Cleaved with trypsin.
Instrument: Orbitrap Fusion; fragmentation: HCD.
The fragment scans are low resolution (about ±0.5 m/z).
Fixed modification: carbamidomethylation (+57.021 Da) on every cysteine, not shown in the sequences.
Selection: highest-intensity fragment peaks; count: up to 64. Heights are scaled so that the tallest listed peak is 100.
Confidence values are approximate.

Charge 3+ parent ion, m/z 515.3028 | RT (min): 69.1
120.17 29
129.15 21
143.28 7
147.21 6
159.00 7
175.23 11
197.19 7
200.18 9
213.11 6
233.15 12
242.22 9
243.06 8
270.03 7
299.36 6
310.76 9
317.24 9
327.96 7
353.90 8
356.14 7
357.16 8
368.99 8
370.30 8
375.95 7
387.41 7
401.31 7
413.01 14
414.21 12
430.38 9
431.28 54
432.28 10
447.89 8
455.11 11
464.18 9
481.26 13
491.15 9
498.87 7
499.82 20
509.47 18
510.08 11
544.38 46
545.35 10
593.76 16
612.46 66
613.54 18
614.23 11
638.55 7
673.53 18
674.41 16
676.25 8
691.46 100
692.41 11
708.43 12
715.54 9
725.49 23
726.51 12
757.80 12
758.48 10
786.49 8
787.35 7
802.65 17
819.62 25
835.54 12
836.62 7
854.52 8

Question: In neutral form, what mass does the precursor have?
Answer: M = (m/z − 1.00728) × 3 = 1542.887 Da.

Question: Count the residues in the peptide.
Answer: Residue count: 12.

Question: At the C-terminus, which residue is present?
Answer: R (arginine).

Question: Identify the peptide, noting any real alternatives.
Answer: KQLELLQFIQQR [confident, 99%]

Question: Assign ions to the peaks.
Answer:
F immonium 120.17
b2^2 129.15
y1 175.23
b3 370.30
y3 431.28
y3 isotope 432.28
precursor-18^3 509.47
y4 544.38
y4 isotope 545.35
b5 612.46
b5 isotope 613.54
y5 691.46
y5 isotope 692.41
y11^2 708.43
b6 725.49
b6 isotope 726.51
y6 819.62
b7-18 835.54
b7-18 isotope 836.62

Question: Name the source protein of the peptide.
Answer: LexA repressor (lexA, A0AAX3WH31), residues 5 to 16.

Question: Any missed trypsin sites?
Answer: 1, located after K1.

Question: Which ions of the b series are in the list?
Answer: b2, b3, b5 and b6.